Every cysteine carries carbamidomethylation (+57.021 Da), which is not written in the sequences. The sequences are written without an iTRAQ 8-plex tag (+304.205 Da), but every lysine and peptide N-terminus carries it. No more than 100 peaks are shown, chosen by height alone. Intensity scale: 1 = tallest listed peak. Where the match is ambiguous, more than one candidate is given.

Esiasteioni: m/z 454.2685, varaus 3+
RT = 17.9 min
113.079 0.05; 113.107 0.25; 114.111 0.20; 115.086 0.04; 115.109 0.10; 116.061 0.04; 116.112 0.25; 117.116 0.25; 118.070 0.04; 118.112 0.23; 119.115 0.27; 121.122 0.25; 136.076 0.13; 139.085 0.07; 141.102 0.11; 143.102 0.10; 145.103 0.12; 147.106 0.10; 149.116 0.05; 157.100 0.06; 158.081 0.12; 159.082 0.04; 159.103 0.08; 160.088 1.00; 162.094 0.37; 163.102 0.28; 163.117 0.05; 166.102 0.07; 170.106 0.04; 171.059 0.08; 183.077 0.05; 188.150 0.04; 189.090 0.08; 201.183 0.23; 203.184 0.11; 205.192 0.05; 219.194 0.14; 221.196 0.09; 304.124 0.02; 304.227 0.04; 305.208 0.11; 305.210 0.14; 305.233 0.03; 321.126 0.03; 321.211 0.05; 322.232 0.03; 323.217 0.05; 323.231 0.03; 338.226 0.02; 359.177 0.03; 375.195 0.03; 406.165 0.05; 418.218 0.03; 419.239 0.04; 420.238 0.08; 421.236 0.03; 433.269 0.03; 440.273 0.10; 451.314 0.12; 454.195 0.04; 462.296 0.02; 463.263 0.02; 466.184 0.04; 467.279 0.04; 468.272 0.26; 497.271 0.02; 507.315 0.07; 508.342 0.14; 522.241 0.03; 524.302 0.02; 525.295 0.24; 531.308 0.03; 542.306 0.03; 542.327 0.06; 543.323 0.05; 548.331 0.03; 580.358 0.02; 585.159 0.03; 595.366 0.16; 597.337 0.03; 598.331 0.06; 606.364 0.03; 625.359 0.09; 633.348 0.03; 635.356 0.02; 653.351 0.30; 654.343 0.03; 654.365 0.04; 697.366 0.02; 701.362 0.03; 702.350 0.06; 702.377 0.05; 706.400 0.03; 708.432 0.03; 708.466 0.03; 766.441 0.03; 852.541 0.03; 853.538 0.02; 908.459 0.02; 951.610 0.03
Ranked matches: {"YGQLSGK": "99%"}
Mods: only the fixed ones; Monoisotopic mass: 1359.7972 Da; Precursor mass error: -9.9 ppm; Explained intensity: 39%; Neutral mass: 1359.784 Da; Stretches of unproven order: none
Fragment ions: b3+ (653.351) | tag reporter (119.115) | b1+ (468.272) | tag reporter (121.122) | tag reporter (113.107) | tag reporter (116.112) | tag reporter (117.116) | b2+ (525.295) | tag reporter (118.112) | tag reporter (114.111) | y3+ (595.366) | y2+ (508.342) | whole tag (305.210) | imm Y (136.076) | y1+ (451.314) | tag reporter (115.109) | a1+ (440.273) | a3+ (625.359) | b4+ (766.441)

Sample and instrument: The origin of the sample is Mus musculus. Experimental condition: material: cultured fibroblast cells; time: 24 h treatment; medium: DMEM with 10% fetal bovine serum; mixed in run: normal NIH-3T3 and Ras-transformed NIH-3T3 cells treated with vehicle (DMSO), geldanamycin, PU-H71 or pochoxime A. Proteins were proteolysed with trypsin. MS instrument: TripleTOF 5600.